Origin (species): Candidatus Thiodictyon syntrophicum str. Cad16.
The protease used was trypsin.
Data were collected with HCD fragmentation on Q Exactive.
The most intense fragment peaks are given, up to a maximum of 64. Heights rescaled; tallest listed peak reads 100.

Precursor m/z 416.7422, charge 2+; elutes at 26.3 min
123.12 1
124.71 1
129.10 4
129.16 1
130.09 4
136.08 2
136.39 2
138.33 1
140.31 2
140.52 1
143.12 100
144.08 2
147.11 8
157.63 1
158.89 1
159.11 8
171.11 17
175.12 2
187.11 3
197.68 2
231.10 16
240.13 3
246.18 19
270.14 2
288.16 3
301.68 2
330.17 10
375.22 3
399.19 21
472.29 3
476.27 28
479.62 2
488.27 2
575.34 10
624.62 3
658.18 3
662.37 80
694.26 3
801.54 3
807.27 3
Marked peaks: 129.10 y1-H2O, 130.09 y1-NH3, 143.12 a2, 147.11 y1, 159.11 internal-SV-CO, 171.11 b2, 187.11 internal-SV, 231.10 internal-TE, 240.13 b3-H2O, 246.18 y2, 270.14 internal-SVT-H2O, 288.16 internal-SVT, 330.17 internal-VTE, 375.22 y3, 476.27 y4, 575.34 y5, 662.37 y6
Call: GISVTEVK (confidence 0.99)
Monoisotopic mass: 831.4702 Da
Explained intensity: 83%
Bonds covered: 6 of 7
Protein match: Pyridine nucleotide-disulfide oxidoreductase (THSYN_19115, A0A2K8UCQ2)
Organism: Candidatus Thiodictyon
Precursor neutral mass: 831.470 Da
Residues whose order the peaks leave open: G1-I2